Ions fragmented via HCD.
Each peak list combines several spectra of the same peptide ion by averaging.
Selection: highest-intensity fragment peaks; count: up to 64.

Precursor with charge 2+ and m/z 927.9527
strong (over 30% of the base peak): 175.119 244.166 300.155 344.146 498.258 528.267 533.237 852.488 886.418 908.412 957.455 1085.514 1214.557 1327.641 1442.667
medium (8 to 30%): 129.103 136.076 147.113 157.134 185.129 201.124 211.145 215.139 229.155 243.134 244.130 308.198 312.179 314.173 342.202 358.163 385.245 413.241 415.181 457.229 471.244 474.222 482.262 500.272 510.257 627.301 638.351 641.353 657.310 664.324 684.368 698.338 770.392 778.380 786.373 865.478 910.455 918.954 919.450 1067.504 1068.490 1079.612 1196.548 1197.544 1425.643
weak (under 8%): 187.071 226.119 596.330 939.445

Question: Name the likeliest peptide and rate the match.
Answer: LADLDLEQATSAEWHR (confidence 99%)

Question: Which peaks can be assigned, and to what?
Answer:
a2	157.13
y1	175.12
b2	185.13
int(AD)	187.07
int(LE-CO)	215.14
int(LE)	243.13
b3	300.16
y2	312.18
int(LDL)	342.20
int(DLD)	344.15
int(DLE)	358.16
a4	385.25
b4	413.24
int(ADLD)	415.18
int(DLDL)	457.23
int(LDLE)	471.24
y3	498.26
a5	500.27
b5-H2O	510.26
b5	528.27
y4	627.30
b6	641.35
y11^2+	664.32
y5	698.34
b7	770.39
y13^2+	778.38
y7	886.42
parent-H2O^2+	918.95
parent-H2O^2+ 13C	919.45
y8-H2O	939.45
y8	957.46
y9-H2O	1067.50
y9-NH3	1068.49
y9	1085.51
y10-H2O	1196.55
y10-H2O 13C	1197.54
y10	1214.56
y11	1327.64
y12-NH3	1425.64
y12	1442.67